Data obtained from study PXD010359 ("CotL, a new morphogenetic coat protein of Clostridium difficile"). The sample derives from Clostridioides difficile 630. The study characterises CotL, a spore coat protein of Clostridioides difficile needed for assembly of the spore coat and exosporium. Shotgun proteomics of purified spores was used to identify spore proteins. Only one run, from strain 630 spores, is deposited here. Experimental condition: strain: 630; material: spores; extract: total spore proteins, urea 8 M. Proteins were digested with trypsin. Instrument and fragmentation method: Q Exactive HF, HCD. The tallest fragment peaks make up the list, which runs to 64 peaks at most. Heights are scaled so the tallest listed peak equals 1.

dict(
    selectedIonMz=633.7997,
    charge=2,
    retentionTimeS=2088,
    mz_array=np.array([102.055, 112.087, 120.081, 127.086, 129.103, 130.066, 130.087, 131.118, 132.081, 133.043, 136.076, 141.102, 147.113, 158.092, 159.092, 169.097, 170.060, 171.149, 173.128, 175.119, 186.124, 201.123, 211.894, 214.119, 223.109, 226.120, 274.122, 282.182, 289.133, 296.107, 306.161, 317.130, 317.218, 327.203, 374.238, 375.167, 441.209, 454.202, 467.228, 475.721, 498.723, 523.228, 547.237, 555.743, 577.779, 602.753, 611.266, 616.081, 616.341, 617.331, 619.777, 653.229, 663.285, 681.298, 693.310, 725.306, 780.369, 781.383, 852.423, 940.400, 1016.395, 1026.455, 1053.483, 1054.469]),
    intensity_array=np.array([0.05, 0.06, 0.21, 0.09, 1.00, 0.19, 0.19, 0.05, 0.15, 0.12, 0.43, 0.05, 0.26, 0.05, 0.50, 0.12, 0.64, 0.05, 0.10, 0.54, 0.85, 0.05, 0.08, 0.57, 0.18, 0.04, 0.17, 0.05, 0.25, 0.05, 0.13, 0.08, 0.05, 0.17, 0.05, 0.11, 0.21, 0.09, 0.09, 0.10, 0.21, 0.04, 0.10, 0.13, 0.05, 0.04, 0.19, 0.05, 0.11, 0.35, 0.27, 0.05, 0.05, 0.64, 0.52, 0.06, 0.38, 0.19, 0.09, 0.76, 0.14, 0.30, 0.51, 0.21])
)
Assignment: NVIC[+57.0215]VGTTSC[+57.0215]R [0.99]
Modified residues: carbamidomethylation on C4 and carbamidomethylation on C10
Elemental formula: C49H87N17O18S2
Species: Clostridioides difficile
Neutral mass: 1265.585 Da
Order not shown by the fragments: N1-V2, G6-T7, T8-C10
Assigned peaks: 112.087 R-NH3 immonium, 133.043 C(cam) immonium, 158.092 y1-NH3, 175.119 y1, 186.124 a2, 214.119 b2, 317.130 internal-C[+57.0215]VG, 327.203 b3, 523.228 y4, 663.285 y6-H2O, 681.298 y6, 780.369 y7, 940.400 y8, 1053.483 y9